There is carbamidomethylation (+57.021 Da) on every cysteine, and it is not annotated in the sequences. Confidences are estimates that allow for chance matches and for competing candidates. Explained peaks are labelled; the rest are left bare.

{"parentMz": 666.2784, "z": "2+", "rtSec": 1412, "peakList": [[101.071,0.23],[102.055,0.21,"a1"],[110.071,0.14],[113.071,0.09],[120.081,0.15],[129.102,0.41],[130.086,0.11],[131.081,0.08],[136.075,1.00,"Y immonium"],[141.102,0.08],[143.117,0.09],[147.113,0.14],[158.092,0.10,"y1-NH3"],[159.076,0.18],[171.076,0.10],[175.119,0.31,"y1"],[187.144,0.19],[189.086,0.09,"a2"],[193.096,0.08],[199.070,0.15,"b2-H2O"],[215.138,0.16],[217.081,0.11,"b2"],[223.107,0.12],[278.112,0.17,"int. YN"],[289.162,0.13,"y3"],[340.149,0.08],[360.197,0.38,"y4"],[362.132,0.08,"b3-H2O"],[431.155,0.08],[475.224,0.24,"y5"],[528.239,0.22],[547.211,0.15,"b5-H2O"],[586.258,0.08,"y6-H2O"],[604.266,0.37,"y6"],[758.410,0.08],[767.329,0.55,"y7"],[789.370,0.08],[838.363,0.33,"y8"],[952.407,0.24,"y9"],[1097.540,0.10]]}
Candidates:
* ESYNAYEDAGGR | 0.99
Elemental formula: C55H78N16O23
Monoisotopic mass: 1330.5426 Da
Precursor error: -0.2 ppm
Intensity explained: 61%
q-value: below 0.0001
Order not fixed by the main ion series: E1-S2

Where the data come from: Derived from Phaeodactylum tricornutum. The sample: material: cells. Digest: trypsin. For these measurements the instrument was Q Exactive Plus.